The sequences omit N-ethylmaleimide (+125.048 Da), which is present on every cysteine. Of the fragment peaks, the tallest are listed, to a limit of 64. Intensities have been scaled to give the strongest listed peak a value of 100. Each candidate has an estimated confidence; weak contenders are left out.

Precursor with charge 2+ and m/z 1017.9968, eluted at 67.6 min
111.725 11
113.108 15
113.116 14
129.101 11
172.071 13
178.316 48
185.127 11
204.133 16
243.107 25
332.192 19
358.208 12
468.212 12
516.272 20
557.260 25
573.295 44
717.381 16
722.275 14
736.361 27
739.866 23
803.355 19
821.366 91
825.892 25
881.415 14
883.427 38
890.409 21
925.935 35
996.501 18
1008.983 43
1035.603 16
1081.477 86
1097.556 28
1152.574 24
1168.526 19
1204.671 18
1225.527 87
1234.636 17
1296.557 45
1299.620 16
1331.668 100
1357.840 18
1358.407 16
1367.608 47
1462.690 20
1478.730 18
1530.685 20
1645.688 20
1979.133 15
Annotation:
129.101 y(1)-H2O
185.127 b(2)
204.133 y(2)
332.192 y(4)
516.272 y(6)
557.260 b(6)
573.295 y(7)
736.361 y(8)
739.866 y(14) 2+
825.892 y(16) 2+
881.415 y(17)-H2O 2+
883.427 y(9)
890.409 y(17) 2+
925.935 y(18) 2+
996.501 y(10)
1008.983 parent-H2O 2+
1097.556 y(11)
1152.574 b(11)
1234.636 y(12)
1299.620 b(12)
1331.668 y(13)
1462.690 b(13)
1478.730 y(14)
Leading candidate: ALAEGDFPHTLFYGPSGAGK, probability 99%
PTMs: none | Chemical formula: C94H135N23O28 | Calculated monoisotopic mass: 2033.9847 Da | Explained intensity: 47% | Backbone bonds with an ion: 14 of 19 | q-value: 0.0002
Likely co-fragmented peptide: NGAFDYAAGSPYPFADEDK (2+, m/z 1017.94): b(2) 172.071, b(3) 243.107, y(7) 821.366, y(9) 1081.477, y(11) 1225.527, y(13) 1367.608, y(15) 1645.688

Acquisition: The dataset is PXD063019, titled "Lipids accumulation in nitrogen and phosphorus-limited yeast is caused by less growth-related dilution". Organisms in this study: Yarrowia lipolytica and Rhodotorula toruloides. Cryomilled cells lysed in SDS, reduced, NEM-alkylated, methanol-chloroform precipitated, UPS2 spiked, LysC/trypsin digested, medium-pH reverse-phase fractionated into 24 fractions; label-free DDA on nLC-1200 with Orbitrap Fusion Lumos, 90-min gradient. Sample details: strain: IFO0880; material: cells; method: label-free data-dependent acquisition, Orbitrap Fusion Lumos. The proteins had been digested by trypsin. Fragmentation = HCD.